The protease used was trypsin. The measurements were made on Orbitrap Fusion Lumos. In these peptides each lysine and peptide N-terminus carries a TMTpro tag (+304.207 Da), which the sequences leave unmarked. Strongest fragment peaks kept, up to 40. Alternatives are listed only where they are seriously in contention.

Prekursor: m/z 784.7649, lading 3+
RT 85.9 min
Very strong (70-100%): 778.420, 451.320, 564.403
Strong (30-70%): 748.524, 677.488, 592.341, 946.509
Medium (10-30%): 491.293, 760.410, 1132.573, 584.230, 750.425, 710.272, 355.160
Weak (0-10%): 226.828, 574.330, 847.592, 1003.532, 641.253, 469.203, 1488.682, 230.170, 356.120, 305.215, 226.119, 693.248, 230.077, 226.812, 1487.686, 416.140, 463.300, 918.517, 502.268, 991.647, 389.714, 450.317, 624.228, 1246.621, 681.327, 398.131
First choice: WTWPAGENDGSVALLK (99%)
Modifications: only the fixed ones
Precursor error: -1.8 ppm
Intensity explained: 89%
Order not fixed by the main ion series: P4-A5, G10-S11
Fragment ions:
- 451.320: y1
- 564.403: y2
- 677.488: y3
- 748.524: y4
- 847.592: y5
- 991.647: y7
- 491.293: b1
- 592.341: b2
- 778.420: b3
- 946.509: b5
- 1003.532: b6
- 1132.573: b7
- 1246.621: b8
- 574.330: b2-H2O
- 760.410: b3-H2O
- 1487.686: b11-H2O
- 1488.682: b11-NH3
- 463.300: a1
- 750.425: a3
- 918.517: a5
- 226.119: int. PAG
- 230.077: int. ND
- 355.160: int. PAGE
- 416.140: int. GEND
- 469.203: int. PAGEN
- 584.230: int. PAGEND
- 305.215: cleaved tag